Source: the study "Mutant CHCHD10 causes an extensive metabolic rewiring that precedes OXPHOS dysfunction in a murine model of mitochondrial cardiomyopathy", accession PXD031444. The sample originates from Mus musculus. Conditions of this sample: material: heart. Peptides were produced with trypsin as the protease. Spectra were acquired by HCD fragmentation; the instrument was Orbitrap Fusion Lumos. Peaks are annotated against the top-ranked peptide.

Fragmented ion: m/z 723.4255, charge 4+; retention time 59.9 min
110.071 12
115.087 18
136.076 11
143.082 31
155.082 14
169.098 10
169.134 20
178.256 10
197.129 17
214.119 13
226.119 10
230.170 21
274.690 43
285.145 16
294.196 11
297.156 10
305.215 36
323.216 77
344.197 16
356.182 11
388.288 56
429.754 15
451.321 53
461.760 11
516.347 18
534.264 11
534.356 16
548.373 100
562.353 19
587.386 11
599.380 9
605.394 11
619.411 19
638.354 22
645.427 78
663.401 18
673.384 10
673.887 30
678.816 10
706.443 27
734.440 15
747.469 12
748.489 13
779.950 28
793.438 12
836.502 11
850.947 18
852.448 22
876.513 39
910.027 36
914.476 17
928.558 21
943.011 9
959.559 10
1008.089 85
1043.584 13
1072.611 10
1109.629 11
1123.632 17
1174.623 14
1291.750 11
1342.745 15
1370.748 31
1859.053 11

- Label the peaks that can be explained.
  451.321 = y(1) +K[TMTpro] | 548.373 = y(2) +P | 274.690 = y(2) 2+ | 645.427 = y(3) +P | 323.216 = y(3) 2+ | 779.950 = y(11) 2+ | 910.027 = y(13) 2+ +FI | 959.559 = y(14) 2+ +V | 1008.089 = y(15) 2+ +P | 143.082 = b(2) +AA | 214.119 = b(3) +A | 747.469 = b(5) +TK[TMTpro] | 876.513 = b(6) +E | 1123.632 = b(18) 2+ | 297.156 = b(4)-H2O | 429.754 = b(6)-H2O 2+ | 115.087 = a(2) | 155.082 = internal PG | 169.134 = internal PV-CO | 197.129 = internal PV | 344.197 = internal PVF | 516.347 = internal TK[TMTpro]-H2O | 534.356 = internal TK[TMTpro] | 562.353 = internal K[TMTpro]E | 587.386 = internal ATK[TMTpro]-H2O | 605.394 = internal ATK[TMTpro] | 663.401 = internal TK[TMTpro]E | 734.440 = internal ATK[TMTpro]E | 136.076 = imm Y | 305.215 = cleaved tag

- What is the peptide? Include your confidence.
  AAATK[TMTpro]EPVFIPRPGITYEPPK[TMTpro] (high)

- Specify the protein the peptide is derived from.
  Myosin-binding protein C, cardiac-type (Mybpc3, O70468), residues 1147 to 1167.

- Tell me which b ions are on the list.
  b2, b3, b5, b6 and b18.